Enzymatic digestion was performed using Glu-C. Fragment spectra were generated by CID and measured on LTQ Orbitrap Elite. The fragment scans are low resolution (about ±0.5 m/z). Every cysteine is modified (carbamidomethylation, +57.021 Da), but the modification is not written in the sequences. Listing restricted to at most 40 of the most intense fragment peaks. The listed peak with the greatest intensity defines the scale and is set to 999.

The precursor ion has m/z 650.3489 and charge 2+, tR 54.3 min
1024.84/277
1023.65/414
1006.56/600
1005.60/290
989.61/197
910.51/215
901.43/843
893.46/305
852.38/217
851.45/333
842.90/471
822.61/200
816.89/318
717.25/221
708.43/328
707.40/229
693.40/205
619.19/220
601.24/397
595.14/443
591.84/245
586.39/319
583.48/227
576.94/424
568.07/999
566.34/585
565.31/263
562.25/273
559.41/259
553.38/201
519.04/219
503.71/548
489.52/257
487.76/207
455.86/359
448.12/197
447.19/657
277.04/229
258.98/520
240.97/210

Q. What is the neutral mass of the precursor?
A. 1298.683 Da, found by subtracting 1.00728 from the m/z and multiplying the difference by 2.

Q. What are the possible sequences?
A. QQKVVAANAIEE
Match confidence: very strong

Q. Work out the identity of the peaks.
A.
277.04 y2
717.25 y7
586.39 y11^2+
583.48 b5
910.51 b9
455.86 b9^2+
1023.65 b10
576.94 b11^2+
565.31 b5-H2O
566.34 b5-NH3
707.40 b7-H2O
1005.60 b10-H2O
1024.84 b10 13C

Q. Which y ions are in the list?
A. y2, y7 and y11.

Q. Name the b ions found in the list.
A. b5, b9, b10 and b11.

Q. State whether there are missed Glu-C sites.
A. Missed sites: 1, after E11.